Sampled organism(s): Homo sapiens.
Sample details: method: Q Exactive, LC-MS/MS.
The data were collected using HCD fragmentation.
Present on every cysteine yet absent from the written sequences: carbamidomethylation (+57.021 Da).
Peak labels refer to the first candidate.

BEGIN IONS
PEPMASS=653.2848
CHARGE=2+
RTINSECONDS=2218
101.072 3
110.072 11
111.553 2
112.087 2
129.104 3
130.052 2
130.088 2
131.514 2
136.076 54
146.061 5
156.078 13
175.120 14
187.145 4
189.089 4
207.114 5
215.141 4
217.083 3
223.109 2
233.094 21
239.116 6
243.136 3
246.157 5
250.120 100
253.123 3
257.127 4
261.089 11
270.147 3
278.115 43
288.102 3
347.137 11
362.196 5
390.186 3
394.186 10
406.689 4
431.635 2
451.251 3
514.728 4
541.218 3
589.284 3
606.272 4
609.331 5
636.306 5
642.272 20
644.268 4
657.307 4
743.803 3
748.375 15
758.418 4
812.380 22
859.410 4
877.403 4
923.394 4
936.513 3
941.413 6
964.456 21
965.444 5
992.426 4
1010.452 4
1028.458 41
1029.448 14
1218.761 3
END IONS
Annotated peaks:
110.072 → Imm-H
136.076 → Imm-Y
156.078 → y1
187.145 → int(LT-CO)
189.089 → int(SE-CO)
215.141 → int(LT)
217.083 → int(SE)
239.116 → y2-H2O
250.120 → a2
257.127 → y2
261.089 → b2-NH3
278.115 → b2
347.137 → b3-H2O
394.186 → y3
406.689 → y7²⁺
514.728 → y9²⁺
541.218 → y4
642.272 → y5
644.268 → precursor-H2O²⁺
748.375 → y7-CH4SO
812.380 → y7
923.394 → y8-H2O
941.413 → y8
964.456 → y9-CH4SO
1010.452 → y9-H2O
1028.458 → y9
Top candidate: NYSEGLTM[+15.9949]HTH 99%
Mods: oxidation on M8; Chemical formula: C54H80N16O20S; Monoisotopic mass: 1304.5456 Da; Precursor mass error: +7.3 ppm; Cleavages seen: 8 of 10; From protein: Protein transport protein Sec31A (SEC31A, O94979); Location: 1181-1191; Taxon: Homo sapiens; Precursor neutral mass: 1304.555 Da; Order not fixed by the main ion series: N1-Y2, G5-L6